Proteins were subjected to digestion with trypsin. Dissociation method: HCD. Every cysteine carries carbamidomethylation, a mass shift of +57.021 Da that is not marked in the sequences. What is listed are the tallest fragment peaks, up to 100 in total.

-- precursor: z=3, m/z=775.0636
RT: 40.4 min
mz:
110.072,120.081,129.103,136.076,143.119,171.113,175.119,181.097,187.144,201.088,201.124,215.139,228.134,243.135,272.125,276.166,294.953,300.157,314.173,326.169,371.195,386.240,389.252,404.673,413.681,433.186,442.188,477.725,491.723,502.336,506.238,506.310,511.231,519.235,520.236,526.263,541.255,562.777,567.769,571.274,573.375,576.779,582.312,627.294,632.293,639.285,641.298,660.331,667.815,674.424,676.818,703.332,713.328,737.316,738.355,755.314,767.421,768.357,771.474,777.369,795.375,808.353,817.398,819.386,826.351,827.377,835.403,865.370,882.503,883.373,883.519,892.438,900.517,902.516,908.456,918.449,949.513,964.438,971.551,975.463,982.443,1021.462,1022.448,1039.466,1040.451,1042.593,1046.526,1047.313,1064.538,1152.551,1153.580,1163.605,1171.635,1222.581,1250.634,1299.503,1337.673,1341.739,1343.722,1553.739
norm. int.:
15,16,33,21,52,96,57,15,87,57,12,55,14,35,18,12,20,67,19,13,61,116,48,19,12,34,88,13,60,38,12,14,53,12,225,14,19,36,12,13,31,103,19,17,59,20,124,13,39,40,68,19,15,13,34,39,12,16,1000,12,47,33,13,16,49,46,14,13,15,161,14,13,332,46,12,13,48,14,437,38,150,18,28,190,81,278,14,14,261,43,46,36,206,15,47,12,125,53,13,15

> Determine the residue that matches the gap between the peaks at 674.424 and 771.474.
Observed 97.050, residue mass 97.053, matched to proline (P).

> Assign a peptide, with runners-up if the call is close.
M(+15.99)PHSAGGTAGVGLEAAEPTALLTR
Confidence: almost certain
Could also be: none found

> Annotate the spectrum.
y7 = 771.474, y9 = 971.551, y8 = 900.517, y10 = 1042.593, b12++ = 520.236, y11 = 1171.635, b12 = 1039.466, b10 = 883.373, b11 = 982.443, b14++ = 641.298, y7++ = 386.240, b13++ = 576.779, int GL = 171.113, b10++ = 442.188, int LT-CO = 187.144, b15++ = 676.818, int GLE = 300.157, int GLEA = 371.195, b11++ = 491.723, b14-H2O++ = 632.293, y1 = 175.119, int EA = 201.088, int LT = 215.139, b12-H2O++ = 511.231, y13 = 1341.739, int GL-CO = 143.119, b9 = 826.351, y3 = 389.252, b13 = 1152.551, y6 = 674.424, b15-H2O++ = 667.815, b8 = 755.314, y4 = 502.336, b12-CH4SO = 975.463, int LE = 243.135, b10-H2O++ = 433.186, y5 = 573.375, b9-H2O++ = 404.673, int LEA = 314.173, b16-H2O++ = 703.332, b12-H2O = 1021.462, int EAA = 272.125, imm(H) = 110.072, b2-CH4SO = 181.097, y8-H2O = 882.503, int AGV = 228.134, b11-H2O = 964.438, b11-CH4SO = 918.449, b10-H2O = 865.370, b13-H2O++ = 567.769, b9++ = 413.681, y2 = 276.166

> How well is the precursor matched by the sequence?
The calculated value is m/z 775.0619, and the resulting error is +2.2 ppm.